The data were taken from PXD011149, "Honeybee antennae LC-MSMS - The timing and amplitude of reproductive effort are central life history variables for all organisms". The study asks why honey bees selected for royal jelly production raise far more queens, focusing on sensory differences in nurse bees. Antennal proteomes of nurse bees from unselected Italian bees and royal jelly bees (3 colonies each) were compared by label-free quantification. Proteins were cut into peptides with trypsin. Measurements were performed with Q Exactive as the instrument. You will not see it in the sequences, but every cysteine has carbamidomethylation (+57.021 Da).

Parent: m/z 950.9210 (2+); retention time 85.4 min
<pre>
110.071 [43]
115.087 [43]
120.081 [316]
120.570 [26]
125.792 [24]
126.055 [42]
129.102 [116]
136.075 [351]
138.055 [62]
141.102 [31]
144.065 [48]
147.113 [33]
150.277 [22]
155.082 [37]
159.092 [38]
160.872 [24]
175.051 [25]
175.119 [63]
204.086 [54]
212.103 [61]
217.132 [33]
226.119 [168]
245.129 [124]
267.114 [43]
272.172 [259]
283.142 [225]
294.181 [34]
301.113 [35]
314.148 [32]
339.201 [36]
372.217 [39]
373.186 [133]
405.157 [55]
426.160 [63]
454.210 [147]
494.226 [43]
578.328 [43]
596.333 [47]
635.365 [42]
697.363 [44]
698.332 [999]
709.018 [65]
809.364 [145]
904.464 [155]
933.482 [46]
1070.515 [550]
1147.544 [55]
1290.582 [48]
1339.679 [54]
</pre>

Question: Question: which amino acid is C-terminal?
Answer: Lysine, K.

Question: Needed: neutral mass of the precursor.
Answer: Computed: 1899.827 Da. Method: (m/z − 1.00728) × 2.

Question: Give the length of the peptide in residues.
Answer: 15 amino acid residues.

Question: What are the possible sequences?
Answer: FYDGQGYPFQPFCFK, probability 99%

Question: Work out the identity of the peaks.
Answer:
698.332	y5
1070.515	y8
136.075	Y immonium
120.081	F immonium
283.142	a2
226.119	int. QP
454.210	y3
809.364	y6-NH3
373.186	int. PFQ
245.129	int. PF
129.102	y1-H2O
426.160	b3
405.157	int. PFC
1290.582	y10
301.113	int. DGQ
294.181	y2
217.132	int. PF-CO
147.113	y1